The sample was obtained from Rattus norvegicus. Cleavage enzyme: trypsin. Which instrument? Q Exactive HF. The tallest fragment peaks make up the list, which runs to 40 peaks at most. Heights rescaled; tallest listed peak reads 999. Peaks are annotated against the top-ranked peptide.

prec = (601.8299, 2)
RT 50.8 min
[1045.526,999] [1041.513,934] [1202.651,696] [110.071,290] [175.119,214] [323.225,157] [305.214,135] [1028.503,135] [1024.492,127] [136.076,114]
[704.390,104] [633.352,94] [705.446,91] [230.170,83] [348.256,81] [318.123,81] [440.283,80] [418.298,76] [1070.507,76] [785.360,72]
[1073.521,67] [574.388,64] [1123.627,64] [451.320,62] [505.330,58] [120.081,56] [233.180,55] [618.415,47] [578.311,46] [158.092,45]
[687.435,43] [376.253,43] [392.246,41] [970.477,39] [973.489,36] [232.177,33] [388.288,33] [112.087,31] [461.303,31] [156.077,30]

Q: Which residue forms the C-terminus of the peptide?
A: Arginine (R)

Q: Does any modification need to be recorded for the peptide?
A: Yes. Reportable: a TMTpro tag on the N-terminus and carbamidomethylation on C6.

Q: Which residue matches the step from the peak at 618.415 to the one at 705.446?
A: Here the gap is 87.031, a match for serine (S) with its residue mass of 87.032.

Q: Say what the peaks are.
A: 175.119 is y1; 785.360 is y6; 418.298 is b1; 505.330 is b2; 618.415 is b3; 705.446 is b4; 158.092 is y1-17; 318.123 is y2-17; 687.435 is b4-18; 1202.651 is precursor; 112.087 is imm. R-17; 136.076 is imm. Y; 305.214 is tag ion

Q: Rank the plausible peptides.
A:
- [TMTpro]-LSISYC[Carbamidomethyl]R 0.99